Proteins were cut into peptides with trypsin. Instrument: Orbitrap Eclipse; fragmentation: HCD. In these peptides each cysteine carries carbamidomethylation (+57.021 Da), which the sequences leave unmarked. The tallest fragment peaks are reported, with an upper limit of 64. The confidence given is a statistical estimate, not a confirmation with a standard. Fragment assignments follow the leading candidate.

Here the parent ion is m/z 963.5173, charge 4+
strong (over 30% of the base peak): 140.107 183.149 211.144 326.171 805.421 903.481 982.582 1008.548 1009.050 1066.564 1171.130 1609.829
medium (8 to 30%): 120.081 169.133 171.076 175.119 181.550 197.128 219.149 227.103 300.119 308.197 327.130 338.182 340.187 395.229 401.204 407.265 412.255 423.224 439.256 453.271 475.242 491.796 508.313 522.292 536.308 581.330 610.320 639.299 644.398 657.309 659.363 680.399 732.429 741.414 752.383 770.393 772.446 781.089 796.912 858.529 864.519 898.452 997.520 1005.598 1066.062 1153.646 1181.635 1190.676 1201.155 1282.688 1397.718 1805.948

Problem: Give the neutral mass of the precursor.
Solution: Taking the proton mass 1.00728 off the m/z and then multiplying by 4 gives 3850.040 Da.

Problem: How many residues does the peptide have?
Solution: A total of 33 residues.

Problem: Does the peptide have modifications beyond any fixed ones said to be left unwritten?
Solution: Yes, it bears propionylation on K10 and propionylation on K30.

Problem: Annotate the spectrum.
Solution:
326.171  internal-PLD
805.421  y13++
1009.050  y17++ 13C
1609.829  y13
903.481  y15++
1008.548  y17++
1171.130  y20++
982.582  y7
183.149  internal-LP-CO
211.144  internal-LP
1066.564  y18++ 13C
770.393  b7
1805.948  y15
340.187  internal-PEL
169.133  internal-PV-CO
536.308  internal-PLDPL
475.242  y3
657.309  b6
300.119  b3-H2O
423.224  internal-PLDP
659.363  y4
1153.646  y9
997.520  b9
407.265  internal-PLPV
1066.062  y18++
227.103  internal-EP
680.399  internal-PELIQV
781.089  y20+++
171.076  b2-H2O
453.271  internal-PELI
395.229  internal-PVPT
1282.688  y10
581.330  internal-PELIQ
898.452  b8
197.128  internal-PV
772.446  y5
439.256  internal-LPLD
338.182  y2
175.119  y1
752.383  b7-H2O
412.255  internal-QVK(prop)
401.204  internal-K(prop)SE
796.912  y13-NH3++
1181.635  b10
639.299  b6-H2O
491.796  y7++
308.197  internal-PLP
1397.718  b12

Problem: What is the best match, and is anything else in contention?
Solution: STEPELIQVK(prop)SELPLDPLPVPTEEGNPLLK(prop)HYR 0.90